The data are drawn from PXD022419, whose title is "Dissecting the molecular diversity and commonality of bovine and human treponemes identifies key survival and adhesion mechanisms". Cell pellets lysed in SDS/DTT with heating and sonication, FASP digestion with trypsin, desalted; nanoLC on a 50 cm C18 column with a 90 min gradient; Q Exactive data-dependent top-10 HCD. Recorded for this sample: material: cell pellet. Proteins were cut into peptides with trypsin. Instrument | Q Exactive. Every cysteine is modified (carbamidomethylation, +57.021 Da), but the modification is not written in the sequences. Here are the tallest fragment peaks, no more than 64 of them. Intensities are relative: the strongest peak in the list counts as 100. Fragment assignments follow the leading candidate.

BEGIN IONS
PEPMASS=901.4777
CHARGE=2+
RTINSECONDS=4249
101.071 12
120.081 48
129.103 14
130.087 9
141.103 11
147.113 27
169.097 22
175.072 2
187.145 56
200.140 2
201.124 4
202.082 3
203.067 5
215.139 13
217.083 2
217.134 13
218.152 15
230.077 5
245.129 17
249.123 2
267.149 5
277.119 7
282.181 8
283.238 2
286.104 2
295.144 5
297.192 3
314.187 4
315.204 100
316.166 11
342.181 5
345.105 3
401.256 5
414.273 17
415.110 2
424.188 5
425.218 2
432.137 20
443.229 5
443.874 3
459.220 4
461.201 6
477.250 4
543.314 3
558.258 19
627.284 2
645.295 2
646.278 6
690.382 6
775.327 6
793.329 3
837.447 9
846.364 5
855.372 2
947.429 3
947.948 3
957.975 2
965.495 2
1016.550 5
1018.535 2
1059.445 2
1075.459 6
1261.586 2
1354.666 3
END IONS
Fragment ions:
101.071  immonium Q
120.081  immonium F
129.103  y1-H2O
130.087  y1-NH3
147.113  y1
217.134  a2
245.129  b2
282.181  internal PAI
316.166  b3
477.250  y4
1016.550  y9
Proposed peptide: FPAILDEPIESIAMQK (probable)
Mods: none
Chemical formula: C82H132N18O25S
Calculated mass: 1800.9332 Da
Precursor mass error: +4.3 ppm
Share of listed intensity explained: 28%
Source protein: Pyrophosphate--fructose 6-phosphate 1-phosphotransferase (pfp, A0AA87TFM1)
Residues: 17-32
Probably mixed in: TISDNDFPPFTDSSNTQFFEVPAK, charge 3, m/z 902.09; its peaks: b2 215.139, y2 218.152, y3 315.204, y4 414.273, y5 543.314, y6 690.382, y7 837.447, y12 1354.666